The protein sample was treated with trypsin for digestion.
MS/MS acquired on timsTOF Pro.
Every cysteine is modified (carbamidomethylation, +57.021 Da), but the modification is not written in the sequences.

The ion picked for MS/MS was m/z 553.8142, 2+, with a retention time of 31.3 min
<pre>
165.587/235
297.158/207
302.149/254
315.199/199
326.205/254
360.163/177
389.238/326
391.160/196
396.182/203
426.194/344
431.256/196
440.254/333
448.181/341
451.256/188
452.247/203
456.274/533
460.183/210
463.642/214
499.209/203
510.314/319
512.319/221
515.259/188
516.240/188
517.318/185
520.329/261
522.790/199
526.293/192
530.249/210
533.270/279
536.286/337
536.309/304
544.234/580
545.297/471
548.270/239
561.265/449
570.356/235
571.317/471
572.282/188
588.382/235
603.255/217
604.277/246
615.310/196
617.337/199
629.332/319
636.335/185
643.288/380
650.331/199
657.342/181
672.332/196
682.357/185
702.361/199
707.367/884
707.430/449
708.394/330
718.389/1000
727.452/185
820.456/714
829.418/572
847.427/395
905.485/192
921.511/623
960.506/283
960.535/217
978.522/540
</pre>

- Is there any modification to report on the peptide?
  The answer is no.

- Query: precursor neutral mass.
  1105.614 Da, obtained as 2 × (m/z − 1.00728).

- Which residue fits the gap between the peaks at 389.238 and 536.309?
  Between the peaks lies a gap of 147.071, matching phenylalanine (F), for which the residue mass is 147.068.

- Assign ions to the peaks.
  389.238 is y3, 391.160 is NFE internal, 440.254 is b5-NH3, 448.181 is GNFE internal, 452.247 is y8-H2O 2+, 536.309 is y4, 545.297 is precursor-NH3 2+, 571.317 is b6, 707.367 is y6, 718.389 is b7, 820.456 is y7, 829.418 is b8-H2O, 847.427 is b8, 921.511 is y8, 960.506 is b9, 978.522 is y9

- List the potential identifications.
  KGTLGNFELK (firm)